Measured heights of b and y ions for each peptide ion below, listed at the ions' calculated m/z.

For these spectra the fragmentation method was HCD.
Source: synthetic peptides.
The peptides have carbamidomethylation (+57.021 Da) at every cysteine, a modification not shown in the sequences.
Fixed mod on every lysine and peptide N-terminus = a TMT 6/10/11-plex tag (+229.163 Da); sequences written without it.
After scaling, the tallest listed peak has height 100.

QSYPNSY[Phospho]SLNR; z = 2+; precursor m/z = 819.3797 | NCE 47
```
- 358.229 = 100 [b1]
- 445.261 = 97 [b2]
- 175.119 = 93 [y1]
- 608.324 = 71 [b3]
- 289.162 = 23 [y2]
- 819.420 = 17 [b5]
- 489.278 = 14 [y4]
- 402.246 = 11 [y3]
- 906.452 = 7 [b6]
- 1030.435 = 7 [y8]
- 732.308 = 3 [y5]
```

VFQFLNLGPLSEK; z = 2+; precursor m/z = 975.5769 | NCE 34
```
- 859.509 = 100 [y6]
- 329.239 = 61 [b1]
- 978.561 = 57 [b6]
- 604.366 = 55 [b3]
- 376.276 = 51 [y1]
- 802.487 = 51 [y5]
- 751.434 = 48 [b4]
- 864.518 = 40 [b5]
- 1091.645 = 37 [b7]
- 476.307 = 35 [b2]
- 1086.636 = 34 [y8]
- 592.350 = 30 [y3]
- 972.593 = 30 [y7]
- 1148.667 = 24 [b8]
- 1199.720 = 21 [y9]
- 1346.788 = 15 [y10]
- 505.318 = 14 [y2]
- 1621.915 = 11 [y12]
- 1474.847 = 8 [y11]
- 1358.803 = 5 [b10]
- 705.434 = 4 [y4]
- 1574.878 = 3 [b12]
- 1445.835 = 2 [b11]
- 811.461 = 1 [y12^2]
```

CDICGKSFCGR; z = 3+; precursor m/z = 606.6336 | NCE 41
```
- 505.228 = 100 [b2]
- 175.119 = 46 [y1]
- 618.312 = 26 [b3]
- 390.201 = 20 [b1]
- 657.336 = 14 [y9^2]
- 232.140 = 13 [y2]
- 596.815 = 13 [b6^2]
- 640.331 = 12 [b7^2]
- 626.271 = 10 [y5]
- 778.343 = 10 [b4]
- 539.240 = 9 [y4]
- 1040.551 = 7 [y7]
- 392.171 = 6 [y3]
- 714.850 = 6 [y10^2]
- 822.391 = 6 [b10^2]
- 835.364 = 6 [b5]
- 1200.582 = 6 [y8]
- 520.779 = 5 [y7^2]
- 600.794 = 5 [y8^2]
- 713.865 = 3 [b8^2]
- 492.268 = 2 [y6^2]
```

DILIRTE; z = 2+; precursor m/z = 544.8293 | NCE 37
```
- 571.365 = 100 [b3]
- 744.461 = 61 [y6]
- 420.779 = 52 [b5^2]
- 345.197 = 48 [b1]
- 458.281 = 48 [b2]
- 684.449 = 35 [b4]
- 249.108 = 22 [y2]
- 148.060 = 13 [y1]
- 631.377 = 13 [y5]
- 471.303 = 9 [b6^2]
- 518.293 = 9 [y4]
- 405.209 = 4 [y3]
```

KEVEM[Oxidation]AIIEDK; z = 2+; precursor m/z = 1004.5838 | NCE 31
```
- 376.276 = 100 [y1]
- 944.582 = 26 [b4]
- 491.303 = 21 [y2]
- 620.345 = 21 [y3]
- 1632.892 = 20 [b10]
- 716.471 = 17 [b2]
- 733.429 = 17 [y4]
- 587.428 = 16 [b1]
- 815.539 = 9 [b3]
- 917.551 = 9 [y6]
- 1275.738 = 9 [b7]
- 1388.822 = 7 [b8]
- 1517.865 = 7 [b9]
- 816.950 = 6 [b10^2]
- 846.513 = 6 [y5]
- 1162.654 = 6 [b6]
- 1292.697 = 5 [y9]
- 1421.740 = 5 [y10]
- 1064.586 = 4 [y7]
- 638.373 = 3 [b7^2]
- 694.915 = 3 [b8^2]
- 1193.629 = 3 [y8]
- 759.436 = 2 [b9^2]
- 1091.617 = 2 [b5]
```

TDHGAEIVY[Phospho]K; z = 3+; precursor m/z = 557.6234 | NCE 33
```
- 420.706 = 100 [b6^2]
- 619.305 = 30 [y2]
- 320.666 = 27 [b4^2]
- 356.185 = 25 [b5^2]
- 477.248 = 24 [b7^2]
- 718.374 = 24 [y3]
- 359.691 = 20 [y3^2]
- 376.276 = 11 [y1]
- 416.233 = 10 [y4^2]
- 292.156 = 8 [b3^2]
- 446.245 = 7 [b2]
- 831.458 = 7 [y4]
- 840.405 = 7 [b6]
- 583.304 = 6 [b3]
- 526.782 = 3 [b8^2]
- 640.325 = 3 [b4]
- 711.362 = 3 [b5]
- 953.489 = 2 [b7]
- 960.500 = 1 [y5]
```

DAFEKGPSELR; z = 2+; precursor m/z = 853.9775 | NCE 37
```
- 681.883 = 100 [y10^2]
- 288.203 = 73 [y2]
- 175.119 = 61 [y1]
- 345.197 = 48 [b1]
- 1362.758 = 33 [y10]
- 1419.752 = 24 [b9]
- 1015.610 = 22 [y7]
- 692.345 = 21 [b4]
- 553.816 = 20 [b6^2]
- 658.352 = 19 [y6]
- 710.380 = 19 [b9^2]
- 508.309 = 18 [y7^2]
- 563.303 = 18 [b3]
- 766.922 = 16 [b10^2]
- 416.234 = 14 [b2]
- 1291.721 = 14 [y9]
- 1106.625 = 13 [b6]
- 1049.603 = 11 [b5]
- 1144.652 = 10 [y8]
- 601.330 = 9 [y5]
- 646.364 = 9 [y9^2]
- 525.305 = 7 [b5^2]
```

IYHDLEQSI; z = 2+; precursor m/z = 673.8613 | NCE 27
```
- 564.798 = 100 [b7^2]
- 500.769 = 56 [b6^2]
- 608.314 = 54 [b8^2]
- 1000.530 = 27 [b6]
- 379.705 = 20 [b4^2]
- 436.247 = 18 [b5^2]
- 871.488 = 16 [b5]
- 758.403 = 14 [b4]
- 347.193 = 12 [y3]
- 643.377 = 9 [b3]
- 219.134 = 7 [y2]
- 132.102 = 4 [y1]
- 506.318 = 4 [b2]
- 343.254 = 3 [b1]
- 476.235 = 3 [y4]
- 1128.589 = 3 [b7]
```

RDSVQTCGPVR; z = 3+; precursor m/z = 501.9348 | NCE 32
```
- 567.282 = 100 [b8^2]
- 175.119 = 88 [y1]
- 251.153 = 64 [b2^2]
- 665.343 = 53 [b10^2]
- 689.340 = 51 [y6]
- 588.292 = 43 [y5]
- 408.232 = 39 [b5^2]
- 428.262 = 33 [y4]
- 615.809 = 23 [b9^2]
- 817.398 = 23 [y7]
- 1003.499 = 20 [y9]
- 294.669 = 19 [b3^2]
- 538.771 = 18 [b7^2]
- 687.399 = 15 [b4]
- 344.203 = 14 [b4^2]
- 371.240 = 10 [y3]
```

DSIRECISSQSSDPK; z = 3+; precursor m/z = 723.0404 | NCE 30
```
- 473.328 = 100 [y2]
- 847.896 = 91 [b13^2]
- 345.197 = 8 [b1]
- 703.351 = 8 [b10^2]
- 376.276 = 7 [y1]
- 746.867 = 5 [b11^2]
- 675.387 = 4 [y4]
- 762.419 = 4 [y5]
- 790.383 = 3 [b12^2]
- 811.904 = 3 [y12^2]
- 237.168 = 2 [y2^2]
- 415.732 = 2 [b5^2]
- 432.229 = 2 [b2]
- 495.747 = 2 [b6^2]
- 545.313 = 2 [b3]
- 595.805 = 2 [b8^2]
- 639.321 = 2 [b9^2]
- 911.962 = 2 [y14^2]
- 552.289 = 1 [b7^2]
- 588.355 = 1 [y3]
- 977.510 = 1 [y7]
- 1064.542 = 1 [y8]
- 1694.785 = 1 [b13]
```

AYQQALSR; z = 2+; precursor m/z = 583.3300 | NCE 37
```
- 791.425 = 100 [b5]
- 175.119 = 89 [y1]
- 720.388 = 66 [b4]
- 865.453 = 57 [y7]
- 592.329 = 56 [b3]
- 301.207 = 50 [b1]
- 904.509 = 42 [b6]
- 464.271 = 37 [b2]
- 991.541 = 31 [b7]
- 702.389 = 24 [y6]
- 262.151 = 16 [y2]
- 446.272 = 10 [y4]
- 375.235 = 7 [y3]
```

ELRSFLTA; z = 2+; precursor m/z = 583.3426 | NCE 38
```
- 191.103 = 100 [y2]
- 807.472 = 82 [y7]
- 488.295 = 68 [b6^2]
- 538.819 = 68 [b7^2]
- 431.753 = 51 [b5^2]
- 359.213 = 46 [b1]
- 358.219 = 45 [b4^2]
- 472.297 = 22 [b2]
- 862.498 = 14 [b5]
- 975.582 = 12 [b6]
- 694.388 = 9 [y6]
- 304.187 = 5 [y3]
```

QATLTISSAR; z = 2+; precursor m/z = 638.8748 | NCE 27
```
- 919.521 = 100 [y9]
- 358.229 = 81 [b1]
- 175.119 = 72 [y1]
- 429.266 = 47 [b2]
- 848.484 = 43 [y8]
- 744.445 = 41 [b5]
- 857.529 = 31 [b6]
- 643.398 = 28 [b4]
- 530.314 = 27 [b3]
- 1102.631 = 26 [b9]
- 944.561 = 25 [b7]
- 634.352 = 20 [y6]
- 747.436 = 17 [y7]
- 1031.593 = 15 [b8]
- 533.304 = 14 [y5]
- 246.156 = 5 [y2]
```

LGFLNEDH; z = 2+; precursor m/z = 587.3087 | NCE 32
```
- 1018.541 = 100 [b7]
- 156.077 = 81 [y1]
- 547.344 = 34 [b3]
- 271.104 = 30 [y2]
- 774.471 = 26 [b5]
- 660.428 = 24 [b4]
- 903.514 = 24 [b6]
- 343.254 = 11 [b1]
- 400.276 = 10 [b2]
- 514.189 = 7 [y4]
- 400.146 = 5 [y3]
- 831.363 = 4 [y7]
- 627.273 = 3 [y5]
```